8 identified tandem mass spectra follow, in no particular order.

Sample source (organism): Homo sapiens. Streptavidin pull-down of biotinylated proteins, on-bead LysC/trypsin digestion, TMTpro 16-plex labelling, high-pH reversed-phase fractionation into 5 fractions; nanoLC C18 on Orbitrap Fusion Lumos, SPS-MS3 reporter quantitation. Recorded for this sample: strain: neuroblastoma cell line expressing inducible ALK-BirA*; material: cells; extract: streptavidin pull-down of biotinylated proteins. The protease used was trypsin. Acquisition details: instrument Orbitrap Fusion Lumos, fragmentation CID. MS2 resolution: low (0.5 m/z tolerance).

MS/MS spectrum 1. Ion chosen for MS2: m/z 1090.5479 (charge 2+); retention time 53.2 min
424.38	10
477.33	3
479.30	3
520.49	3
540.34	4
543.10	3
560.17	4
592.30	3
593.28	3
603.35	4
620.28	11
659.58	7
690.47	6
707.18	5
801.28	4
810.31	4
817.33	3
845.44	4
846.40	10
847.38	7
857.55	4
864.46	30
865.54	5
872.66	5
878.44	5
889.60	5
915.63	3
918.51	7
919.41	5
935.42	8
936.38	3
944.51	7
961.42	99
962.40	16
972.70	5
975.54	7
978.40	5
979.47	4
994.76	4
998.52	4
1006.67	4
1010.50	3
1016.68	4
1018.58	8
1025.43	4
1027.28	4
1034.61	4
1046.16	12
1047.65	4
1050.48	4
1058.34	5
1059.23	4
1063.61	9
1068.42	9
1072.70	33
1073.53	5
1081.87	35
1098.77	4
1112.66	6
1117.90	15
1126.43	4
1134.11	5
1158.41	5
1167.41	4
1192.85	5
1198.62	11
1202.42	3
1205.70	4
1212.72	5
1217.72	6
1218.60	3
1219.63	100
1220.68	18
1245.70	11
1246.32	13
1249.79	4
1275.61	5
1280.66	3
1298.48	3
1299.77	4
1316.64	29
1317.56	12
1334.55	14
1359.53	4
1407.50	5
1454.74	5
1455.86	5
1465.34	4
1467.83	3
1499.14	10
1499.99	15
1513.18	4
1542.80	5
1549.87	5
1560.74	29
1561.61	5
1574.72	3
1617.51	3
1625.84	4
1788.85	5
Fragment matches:
- y5, 593.28
- y8 +PSS, 864.46
- y9 +A, 935.42
- y10 +Q, 1063.61
- y12 +GV, 1219.63
- y13 +D, 1334.55
- y15 +PE, 1560.74
- y17 +NN, 1788.85
- b3 +(tmtpro)-SNN, 620.28
- b5 +PE, 846.40
- b6 +D, 961.42
- b7 +G, 1018.58
- b9 +VQ, 1245.70
- b10 +A, 1316.64
- y9-NH3, 918.51
- y15-H2O, 1542.80
- b3-NH3, 603.35
- b6-NH3, 944.51
- a3, 592.30
- precursor-H2O 2+, 1081.87
- y8 13C, 865.54
- y9-NH3 13C, 919.41
- y9 13C, 936.38
- b6 13C, 962.40
- y12 13C, 1220.68
- b10 13C, 1317.56
- y15 13C, 1561.61
Assignment: (tmtpro)-SNNPEDGVQAPSSTAVFR, probability 0.99
Theoretical neutral mass: 2179.0830 Da; Cleavages seen: 9 of 17; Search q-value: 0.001; Source protein: Tetratricopeptide repeat protein 28 (TTC28, Q96AY4); Location: 2190-2207; Precursor neutral mass: 2179.081 Da; Order not shown by the fragments: P4-E5, P11-S13, T14-R18

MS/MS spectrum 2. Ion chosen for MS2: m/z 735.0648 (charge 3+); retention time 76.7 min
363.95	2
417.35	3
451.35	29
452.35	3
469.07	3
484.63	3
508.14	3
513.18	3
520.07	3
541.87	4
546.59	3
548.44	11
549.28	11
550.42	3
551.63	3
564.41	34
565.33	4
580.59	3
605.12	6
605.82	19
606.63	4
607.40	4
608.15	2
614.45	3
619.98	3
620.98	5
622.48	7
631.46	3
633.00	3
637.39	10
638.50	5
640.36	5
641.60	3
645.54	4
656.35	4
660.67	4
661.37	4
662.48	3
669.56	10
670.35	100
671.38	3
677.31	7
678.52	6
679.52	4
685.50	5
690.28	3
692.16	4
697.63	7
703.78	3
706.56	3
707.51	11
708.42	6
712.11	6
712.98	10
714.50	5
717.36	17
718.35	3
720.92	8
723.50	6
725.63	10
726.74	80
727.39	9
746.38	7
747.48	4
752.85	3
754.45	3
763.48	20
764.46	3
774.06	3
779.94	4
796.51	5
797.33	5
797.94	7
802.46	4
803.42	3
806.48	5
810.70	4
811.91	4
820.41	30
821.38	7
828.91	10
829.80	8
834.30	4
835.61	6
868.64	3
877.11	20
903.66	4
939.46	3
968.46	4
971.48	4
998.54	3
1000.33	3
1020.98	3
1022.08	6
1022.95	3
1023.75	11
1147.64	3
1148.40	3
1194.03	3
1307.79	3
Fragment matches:
- y1 +K(tmtpro), 451.35
- y2 +I, 564.41
- b3 +(tmtpro)-GPC(mmts), 608.15
- b5 +II, 834.30
- b12 2+, 820.41
- b13 2+ +I, 877.11
- y4-NH3, 717.36
- b9-H2O 2+, 669.56
- b10-H2O 2+, 726.74
- y1 13C, 452.35
- y2 13C, 565.33
- y4-NH3 13C, 718.35
Assignment: (tmtpro)-GPC(mmts)IIYNEDNGIIK(tmtpro), probability 0.90
Theoretical neutral mass: 2202.1674 Da; Cleavages seen: 4 of 13; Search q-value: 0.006; Source protein: Large ribosomal subunit protein uL4 (RPL4, P36578); Location: 206-219; Precursor neutral mass: 2202.173 Da; Order not shown by the fragments: G1-C3, Y6-I12

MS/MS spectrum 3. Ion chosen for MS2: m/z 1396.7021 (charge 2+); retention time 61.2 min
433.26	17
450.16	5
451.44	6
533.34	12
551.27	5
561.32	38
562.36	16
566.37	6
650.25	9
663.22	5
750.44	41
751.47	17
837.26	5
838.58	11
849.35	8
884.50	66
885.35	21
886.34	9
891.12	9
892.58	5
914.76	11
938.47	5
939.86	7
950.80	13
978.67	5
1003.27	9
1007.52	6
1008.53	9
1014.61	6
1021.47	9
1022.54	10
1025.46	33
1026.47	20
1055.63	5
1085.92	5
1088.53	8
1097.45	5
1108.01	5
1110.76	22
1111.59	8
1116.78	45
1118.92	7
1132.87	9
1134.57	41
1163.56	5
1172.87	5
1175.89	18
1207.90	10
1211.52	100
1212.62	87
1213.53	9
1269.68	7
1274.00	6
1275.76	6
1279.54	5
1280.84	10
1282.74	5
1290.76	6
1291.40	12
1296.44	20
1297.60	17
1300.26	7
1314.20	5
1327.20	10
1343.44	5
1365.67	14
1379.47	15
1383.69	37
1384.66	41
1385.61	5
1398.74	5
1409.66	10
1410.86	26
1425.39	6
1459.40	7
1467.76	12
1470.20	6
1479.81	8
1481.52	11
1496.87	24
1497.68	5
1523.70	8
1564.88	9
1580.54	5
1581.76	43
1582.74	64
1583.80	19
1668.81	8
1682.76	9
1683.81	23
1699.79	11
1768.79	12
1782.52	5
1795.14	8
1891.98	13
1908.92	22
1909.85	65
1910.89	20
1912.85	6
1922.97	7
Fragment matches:
- y1 +K(tmtpro), 451.44
- y2 +D, 566.37
- y4 +PS, 750.44
- y6 +TS, 938.47
- y7 +S, 1025.46
- y9 +GE, 1211.52
- y11 +GD, 1383.69
- y12 +I, 1496.87
- y13 +W, 1682.76
- y15 +PE, 1908.92
- y18 2+ +PPE, 1116.78
- b1 +(tmtpro)-Q, 433.26
- b2 +Q, 561.32
- b5 +PPE, 884.50
- b9, 1409.66
- b11 +GD, 1581.76
- y7-H2O, 1007.52
- y7-NH3, 1008.53
- y11-H2O, 1365.67
- y12-NH3, 1479.81
- y15-NH3, 1891.98
- b8-NH3, 1279.54
- a2, 533.34
- b2 13C, 562.36
- y4 13C, 751.47
- b5 13C, 885.35
- y7 13C, 1026.47
- y9 13C, 1212.62
- y12 13C, 1497.68
Assignment: (tmtpro)-QQPPEPEWIGDGESTSPSDK(tmtpro), probability 0.99
Theoretical neutral mass: 2791.3798 Da; Cleavages seen: 12 of 19; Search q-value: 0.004; Source protein: ATP-binding cassette sub-family F member 1 (ABCF1, Q8NE71); Location: 7-26; Precursor neutral mass: 2791.390 Da; Order not shown by the fragments: P3-E5, P6-E7, G10-D11, G12-E13, T15-S16, P17-S18

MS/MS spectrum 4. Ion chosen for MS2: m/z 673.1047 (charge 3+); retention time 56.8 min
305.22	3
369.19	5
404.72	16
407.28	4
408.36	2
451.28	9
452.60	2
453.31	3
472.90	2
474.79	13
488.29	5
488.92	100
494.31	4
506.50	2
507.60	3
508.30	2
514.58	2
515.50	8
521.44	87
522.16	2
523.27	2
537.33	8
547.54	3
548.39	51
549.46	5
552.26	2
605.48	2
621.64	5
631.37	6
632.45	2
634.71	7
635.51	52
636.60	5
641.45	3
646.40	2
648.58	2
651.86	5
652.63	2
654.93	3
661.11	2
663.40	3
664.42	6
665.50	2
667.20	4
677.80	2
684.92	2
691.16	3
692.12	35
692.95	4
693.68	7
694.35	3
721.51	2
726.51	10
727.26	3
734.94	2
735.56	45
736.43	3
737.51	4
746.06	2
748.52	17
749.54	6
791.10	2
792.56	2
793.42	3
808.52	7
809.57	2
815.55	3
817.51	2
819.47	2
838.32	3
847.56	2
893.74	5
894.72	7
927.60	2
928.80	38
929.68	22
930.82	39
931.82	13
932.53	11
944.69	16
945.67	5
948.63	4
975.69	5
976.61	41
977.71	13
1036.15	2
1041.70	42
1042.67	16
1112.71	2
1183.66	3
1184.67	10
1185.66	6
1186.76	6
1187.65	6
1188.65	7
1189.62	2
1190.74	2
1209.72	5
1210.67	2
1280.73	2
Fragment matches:
- y1 +K(tmtpro), 451.28
- y2 +P, 548.39
- y4 +LS, 748.52
- y5 +V, 847.56
- y6 +P, 944.69
- y7 +P, 1041.70
- y7 2+, 521.44
- y8 +A, 1112.71
- y9 +P, 1209.72
- y10 +A, 1280.73
- b1 +(tmtpro)-K(tmtpro), 737.51
- b2 +A, 808.52
- b2 2+, 404.72
- b4 +PA, 976.61
- b4 2+, 488.92
- b5 2+ +P, 537.33
- b8 2+ +PVL, 692.12
- b9 2+ +S, 735.56
- b9-H2O 2+, 726.51
- y3 or b7 2+, 635.51
- y2 13C, 549.46
- y4 13C, 749.54
- b2 13C, 809.57
- y6 13C, 945.67
- b4 13C, 977.71
- y7 13C, 1042.67
- y9 13C, 1210.67
Assignment: (tmtpro)-K(tmtpro)APAPPVLSPK(tmtpro), probability 0.99
Theoretical neutral mass: 2016.2917 Da; Cleavages seen: 10 of 10; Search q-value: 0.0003; Source protein: EH domain-binding protein 1 (EHBP1, Q8NDI1); Location: 400-410; Precursor neutral mass: 2016.292 Da; Order not shown by the fragments: none

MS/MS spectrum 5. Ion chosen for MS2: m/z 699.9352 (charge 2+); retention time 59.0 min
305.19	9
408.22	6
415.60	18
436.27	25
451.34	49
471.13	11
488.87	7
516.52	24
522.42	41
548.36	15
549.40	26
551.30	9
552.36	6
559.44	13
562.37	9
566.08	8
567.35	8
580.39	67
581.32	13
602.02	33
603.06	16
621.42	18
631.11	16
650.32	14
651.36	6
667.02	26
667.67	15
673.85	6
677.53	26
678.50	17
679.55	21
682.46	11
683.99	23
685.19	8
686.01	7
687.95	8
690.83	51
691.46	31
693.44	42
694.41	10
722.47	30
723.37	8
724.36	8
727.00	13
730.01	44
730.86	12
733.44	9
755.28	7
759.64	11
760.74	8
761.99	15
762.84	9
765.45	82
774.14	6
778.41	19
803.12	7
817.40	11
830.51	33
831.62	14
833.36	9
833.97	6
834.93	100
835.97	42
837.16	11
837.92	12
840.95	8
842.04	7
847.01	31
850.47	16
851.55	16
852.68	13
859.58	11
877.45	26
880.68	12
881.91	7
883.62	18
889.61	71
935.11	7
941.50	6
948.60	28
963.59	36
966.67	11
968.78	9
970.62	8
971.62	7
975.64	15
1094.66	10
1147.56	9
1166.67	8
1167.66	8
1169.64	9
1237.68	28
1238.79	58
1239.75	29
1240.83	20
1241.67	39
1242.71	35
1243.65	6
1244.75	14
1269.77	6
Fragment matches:
- y1 +K(tmtpro), 451.34
- y2 +A, 522.42
- y3 +V, 621.42
- y4 +T, 722.47
- y5 +Q, 850.47
- y6 +L, 963.59
- b1 +(tmtpro)-M, 436.27
- b2 +L, 549.40
- b3 +Q, 677.53
- b4 +T, 778.41
- b5 +V, 877.45
- b6 +A, 948.60
- b5-H2O, 859.58
- a1, 408.22
- precursor-H2O 2+, 690.83
- y4 13C, 723.37
Assignment: (tmtpro)-MLQTVAK(tmtpro), probability 0.99
Theoretical neutral mass: 1397.8562 Da; Cleavages seen: 6 of 6; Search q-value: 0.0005; Precursor neutral mass: 1397.856 Da; Order not shown by the fragments: none

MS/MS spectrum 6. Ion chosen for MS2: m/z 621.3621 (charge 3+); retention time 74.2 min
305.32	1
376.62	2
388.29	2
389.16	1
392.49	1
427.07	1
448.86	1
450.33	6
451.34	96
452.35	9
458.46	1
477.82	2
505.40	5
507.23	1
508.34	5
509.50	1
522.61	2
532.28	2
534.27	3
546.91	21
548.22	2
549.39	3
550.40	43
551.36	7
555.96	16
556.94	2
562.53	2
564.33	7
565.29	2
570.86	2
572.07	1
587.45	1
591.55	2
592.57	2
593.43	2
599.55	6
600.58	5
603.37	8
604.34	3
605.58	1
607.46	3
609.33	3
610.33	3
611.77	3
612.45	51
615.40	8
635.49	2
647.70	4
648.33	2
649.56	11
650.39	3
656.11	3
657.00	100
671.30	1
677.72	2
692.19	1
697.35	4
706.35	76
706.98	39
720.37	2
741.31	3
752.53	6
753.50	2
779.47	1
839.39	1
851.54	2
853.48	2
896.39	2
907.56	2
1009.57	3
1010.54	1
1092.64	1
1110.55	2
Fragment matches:
- y1 +K(tmtpro), 451.34
- y2 +V, 550.40
- y4 +MA, 752.53
- y5 +T, 853.48
- b3 +(tmtpro)-TGA, 534.27
- b8, 1009.57
- b8 2+, 505.40
- b9 2+ +T, 555.96
- b11 2+ +MA, 657.00
- b12 2+ +V, 706.35
- y3-H2O, 603.37
- b9-H2O 2+, 546.91
- b10-H2O 2+, 612.45
- y1 13C, 452.35
- y2 13C, 551.36
- y3-H2O 13C, 604.34
- y4 13C, 753.50
- b8 13C, 1010.54
Assignment: (tmtpro)-TGATGFGLTMAVK(tmtpro), probability 0.99
Theoretical neutral mass: 1861.0629 Da; Cleavages seen: 5 of 12; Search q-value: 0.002; Source protein: Isoform 3 of Zinc finger CCCH-type antiviral protein 1 (ZC3HAV1, Q7Z2W4-3); Location: 524-536; Precursor neutral mass: 1861.064 Da; Order not shown by the fragments: T1-A3, T4-L8, M10-A11

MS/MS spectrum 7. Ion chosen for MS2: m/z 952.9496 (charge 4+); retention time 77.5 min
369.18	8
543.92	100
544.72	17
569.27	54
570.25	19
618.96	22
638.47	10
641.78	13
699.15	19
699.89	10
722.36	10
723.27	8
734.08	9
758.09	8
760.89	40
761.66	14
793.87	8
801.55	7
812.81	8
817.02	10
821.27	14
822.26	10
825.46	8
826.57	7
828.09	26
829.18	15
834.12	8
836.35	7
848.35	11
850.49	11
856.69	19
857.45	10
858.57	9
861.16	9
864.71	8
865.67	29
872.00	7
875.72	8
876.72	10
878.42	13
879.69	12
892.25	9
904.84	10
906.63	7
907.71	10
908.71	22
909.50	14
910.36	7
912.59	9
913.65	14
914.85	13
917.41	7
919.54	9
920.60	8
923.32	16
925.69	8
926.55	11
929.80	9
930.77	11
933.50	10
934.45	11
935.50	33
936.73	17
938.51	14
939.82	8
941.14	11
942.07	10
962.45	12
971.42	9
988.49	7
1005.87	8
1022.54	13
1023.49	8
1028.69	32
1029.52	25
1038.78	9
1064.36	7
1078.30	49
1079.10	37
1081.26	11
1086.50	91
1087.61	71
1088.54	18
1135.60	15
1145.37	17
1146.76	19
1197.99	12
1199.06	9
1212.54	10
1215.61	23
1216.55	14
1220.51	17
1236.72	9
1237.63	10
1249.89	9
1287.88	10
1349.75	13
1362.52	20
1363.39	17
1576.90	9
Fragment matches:
- y6, 722.36
- y7 +V, 821.27
- y8 +A, 892.25
- y10 +PP, 1086.50
- y10 2+, 543.92
- y11 +E, 1215.61
- y16 2+, 828.09
- y21 2+, 1145.37
- b6, 923.32
- b7 +V, 1022.54
- b8 +L, 1135.60
- b9 +T, 1236.72
- b12 2+ +GQV, 760.89
- b16 2+, 1028.69
- b17 2+ +V, 1078.30
- b7 13C, 1023.49
- y10 13C, 1087.61
- y11 13C, 1216.55
Assignment: (tmtpro)-GTTEDDVLTGQVEEQC(mmts)VPAAEAEPPAVSETTER, probability 0.90
Theoretical neutral mass: 3807.7627 Da; Cleavages seen: 12 of 32; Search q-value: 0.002; Source protein: Protein TASOR (TASOR, Q9UK61); Location: 987-1019; Precursor neutral mass: 3807.769 Da; Order not shown by the fragments: G1-D6, G10-V12, E13-C16, P18-A22, S28-R33

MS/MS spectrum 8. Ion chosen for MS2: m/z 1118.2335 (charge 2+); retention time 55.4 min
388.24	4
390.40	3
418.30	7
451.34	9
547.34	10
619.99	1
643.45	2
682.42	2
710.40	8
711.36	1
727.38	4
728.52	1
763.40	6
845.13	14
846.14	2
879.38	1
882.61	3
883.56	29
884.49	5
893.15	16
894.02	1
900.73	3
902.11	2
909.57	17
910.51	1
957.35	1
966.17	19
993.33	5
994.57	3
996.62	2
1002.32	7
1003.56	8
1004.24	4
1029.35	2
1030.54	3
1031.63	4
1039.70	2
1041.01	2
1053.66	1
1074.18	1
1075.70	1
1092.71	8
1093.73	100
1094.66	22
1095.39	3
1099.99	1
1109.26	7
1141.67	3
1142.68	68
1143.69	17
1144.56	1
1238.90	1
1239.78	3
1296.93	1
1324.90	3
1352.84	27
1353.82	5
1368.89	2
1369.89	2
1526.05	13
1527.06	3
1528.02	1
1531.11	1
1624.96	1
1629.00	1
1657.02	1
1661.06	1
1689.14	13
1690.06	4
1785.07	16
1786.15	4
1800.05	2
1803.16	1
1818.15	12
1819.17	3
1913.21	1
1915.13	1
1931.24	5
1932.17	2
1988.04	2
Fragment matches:
- y1 +K(tmtpro), 451.34
- y2 +K(tmtpro), 883.56
- y3 +I, 996.62
- y4 +P, 1093.73
- y5 +K(tmtpro), 1526.05
- y6 +Y, 1689.14
- y6 2+, 845.13
- y7 +E, 1818.15
- y7 2+, 909.57
- b1 +(tmtpro)-L, 418.30
- b2 +E, 547.34
- b3 +Y, 710.40
- b4 +K(tmtpro), 1142.68
- b5 +P, 1239.78
- b6 +I, 1352.84
- b7 +K(tmtpro), 1785.07
- b7 2+, 893.15
- y7-H2O, 1800.05
- y7-H2O 2+, 900.73
- a1, 390.40
- a3, 682.42
- a6, 1324.90
- precursor-H2O 2+, 1109.26
- b3 13C, 711.36
- y2 13C, 884.49
- y4 13C, 1094.66
- b4 13C, 1143.69
- b6 13C, 1353.82
- y5 13C, 1527.06
- y6 13C, 1690.06
- b7 13C, 1786.15
- y7 13C, 1819.17
Assignment: (tmtpro)-LEYK(tmtpro)PIK(tmtpro)K(tmtpro), probability 0.99
Theoretical neutral mass: 2234.4509 Da; Cleavages seen: 7 of 7; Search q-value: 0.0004; Source protein: Pyruvate carboxylase, mitochondrial (PC, P11498); Location: 32-39; Precursor neutral mass: 2234.452 Da; Order not shown by the fragments: none